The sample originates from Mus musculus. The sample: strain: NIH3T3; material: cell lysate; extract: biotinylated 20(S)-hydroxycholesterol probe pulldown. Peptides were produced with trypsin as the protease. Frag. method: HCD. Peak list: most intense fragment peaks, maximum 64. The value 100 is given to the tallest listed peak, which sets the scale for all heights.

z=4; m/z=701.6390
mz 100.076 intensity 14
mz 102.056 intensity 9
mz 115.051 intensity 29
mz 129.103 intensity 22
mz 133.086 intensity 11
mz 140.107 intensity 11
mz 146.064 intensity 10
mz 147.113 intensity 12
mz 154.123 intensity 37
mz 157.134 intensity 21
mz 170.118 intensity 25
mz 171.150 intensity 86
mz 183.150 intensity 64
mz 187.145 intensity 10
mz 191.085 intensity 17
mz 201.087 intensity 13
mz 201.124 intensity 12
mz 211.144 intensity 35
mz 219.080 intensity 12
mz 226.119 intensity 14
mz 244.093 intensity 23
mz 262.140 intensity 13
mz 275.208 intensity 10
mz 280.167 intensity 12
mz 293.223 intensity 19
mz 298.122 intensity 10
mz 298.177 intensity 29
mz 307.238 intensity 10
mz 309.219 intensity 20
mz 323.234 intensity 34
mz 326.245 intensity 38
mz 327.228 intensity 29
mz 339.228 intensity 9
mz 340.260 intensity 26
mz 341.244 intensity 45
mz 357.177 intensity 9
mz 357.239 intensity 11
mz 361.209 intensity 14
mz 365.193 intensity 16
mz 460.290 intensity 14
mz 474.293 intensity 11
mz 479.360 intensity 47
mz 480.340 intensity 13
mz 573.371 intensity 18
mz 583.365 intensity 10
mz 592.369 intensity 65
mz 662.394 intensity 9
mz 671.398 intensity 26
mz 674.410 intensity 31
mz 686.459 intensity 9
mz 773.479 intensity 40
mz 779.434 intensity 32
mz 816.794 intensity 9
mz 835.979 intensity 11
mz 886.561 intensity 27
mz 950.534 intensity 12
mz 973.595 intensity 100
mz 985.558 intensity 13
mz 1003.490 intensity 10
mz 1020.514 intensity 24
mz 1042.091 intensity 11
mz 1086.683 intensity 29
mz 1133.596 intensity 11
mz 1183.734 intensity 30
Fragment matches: 147.113 y1 +K; 275.208 y2 +K; 460.290 y4 +AN; 573.371 y5 +L; 686.459 y6 +L; 671.398 y11++; 779.434 y13++ +TD; 835.979 y14++ +L; 985.558 y17++ +ADL; 1042.091 y18++ +L; 115.051 b1 +[+43.0058]-A; 244.093 b2 +E; 357.177 b3 +I; 1020.514 b9; 1133.596 b10 +L; 129.103 y1-H2O; 662.394 y11-H2O++; 1003.490 b9-NH3; 102.056 Imm-E
Suggested sequence: [+43.0058]-AEIINHLADLLTDQREEILLANKK (75%)
Measured neutral mass: 2802.527 Da